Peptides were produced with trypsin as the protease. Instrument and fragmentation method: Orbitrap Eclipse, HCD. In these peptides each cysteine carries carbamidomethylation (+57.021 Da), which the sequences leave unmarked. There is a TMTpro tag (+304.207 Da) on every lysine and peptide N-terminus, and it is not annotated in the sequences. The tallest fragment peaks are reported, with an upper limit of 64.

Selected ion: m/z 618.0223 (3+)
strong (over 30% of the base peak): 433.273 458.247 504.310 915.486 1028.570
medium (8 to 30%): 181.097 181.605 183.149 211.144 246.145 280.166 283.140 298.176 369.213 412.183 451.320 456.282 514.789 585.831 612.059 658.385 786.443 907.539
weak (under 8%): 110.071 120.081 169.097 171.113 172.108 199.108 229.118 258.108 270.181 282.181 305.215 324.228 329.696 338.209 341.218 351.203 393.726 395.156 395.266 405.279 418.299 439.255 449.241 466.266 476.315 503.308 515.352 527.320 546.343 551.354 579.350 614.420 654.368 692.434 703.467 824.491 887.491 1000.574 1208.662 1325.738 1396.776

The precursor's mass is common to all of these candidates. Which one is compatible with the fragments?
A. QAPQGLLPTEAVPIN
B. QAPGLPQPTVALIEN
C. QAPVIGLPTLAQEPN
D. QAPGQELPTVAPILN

D, QAPGQELPTVAPILN. In terms of matched b and y ions, the counts are 4 for A, 3 for B, 2 for C and 12 for D.

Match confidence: 99%
What each peak is:
  169.097 internal AP
  171.113 internal VA
  181.097 internal PT-18
  183.149 internal LP-28
  199.108 internal PT
  211.144 internal LP
  229.118 y2-17
  246.145 y2
  258.108 internal QE
  280.166 internal PTV-18
  282.181 internal API
  283.140 internal PGQ
  298.176 internal PTV
  305.215 cleaved tag
  324.228 internal PIL
  341.218 y3-18
  369.213 internal PTVA
  395.266 internal APIL
  405.279 a1
  412.183 internal PGQE
  433.273 b1
  439.255 y4-17
  456.282 y4
  466.266 internal PTVAP
  476.315 a2
  504.310 b2
  527.320 y5
  579.350 internal PTVAPI
  658.385 b4
  786.443 b5
  824.491 y8
  887.491 a6
  915.486 b6
  1000.574 a7
  1028.570 b7
  1208.662 b9-18
  1325.738 b10
  1396.776 b11